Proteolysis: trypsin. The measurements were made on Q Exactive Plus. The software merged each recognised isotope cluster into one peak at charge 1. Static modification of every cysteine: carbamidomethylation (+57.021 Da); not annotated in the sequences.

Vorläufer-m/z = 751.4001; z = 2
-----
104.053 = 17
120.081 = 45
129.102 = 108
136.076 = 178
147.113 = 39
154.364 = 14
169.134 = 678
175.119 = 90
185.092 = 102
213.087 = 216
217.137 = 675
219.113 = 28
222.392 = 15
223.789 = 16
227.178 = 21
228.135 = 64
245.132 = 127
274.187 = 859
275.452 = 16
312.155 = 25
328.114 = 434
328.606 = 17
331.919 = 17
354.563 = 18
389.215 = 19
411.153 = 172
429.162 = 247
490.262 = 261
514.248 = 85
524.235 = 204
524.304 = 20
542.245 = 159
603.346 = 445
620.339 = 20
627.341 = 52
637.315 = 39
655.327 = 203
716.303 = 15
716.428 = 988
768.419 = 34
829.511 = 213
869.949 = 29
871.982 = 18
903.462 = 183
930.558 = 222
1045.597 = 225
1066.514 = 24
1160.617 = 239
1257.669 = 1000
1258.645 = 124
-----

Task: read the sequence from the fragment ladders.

From precursor m/z 751.4001 and charge 2+, the neutral mass comes to 1500.786 Da.

Series: y; read from: C-terminus; start: water plus a proton (19.018):
y1 175.119: +156.101 = R
y2 274.187: +99.068 = V
y3 389.215: +115.028 = D
y4 490.262: +101.047 = T
y5 603.346: +113.084 = L/I
y6 716.428: +113.082 = L/I
y7 829.511: +113.083 = L/I
y8 930.558: +101.047 = T
y9 1045.597: +115.039 = D
y10 1160.617: +115.020 = D
y11 1257.669: +97.052 = P
Between the last y ion and the whole peptide (MH+): 244.12 = a gap (could be F + P, or L/I + M, in either order)

Partial sequence: [gap 244.12]PDDTLLLTDVR. L = Leu or Ile.

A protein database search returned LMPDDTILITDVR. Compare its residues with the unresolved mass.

LM weighs 244.125, for the gap of 244.12.
The peptide's calculated mass is 1500.786 Da.

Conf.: 99%
Ion assignments:
* 1257.669 = y11
* 716.428 = y6
* 274.187 = y2
* 217.137 = a2
* 603.346 = y5
* 328.114 = internal PDD
* 490.262 = y4
* 429.162 = internal PDDT
* 1160.617 = y10
* 1045.597 = y9
* 930.558 = y8
* 213.087 = internal PD
* 829.511 = y7
* 655.327 = internal PDDTIL
* 542.245 = internal PDDTI
* 245.132 = b2
* 185.092 = internal PD-CO
* 175.119 = y1
* 227.178 = internal IL
* 620.339 = y11-H2O++
* 389.215 = y3
* 104.053 = immonium M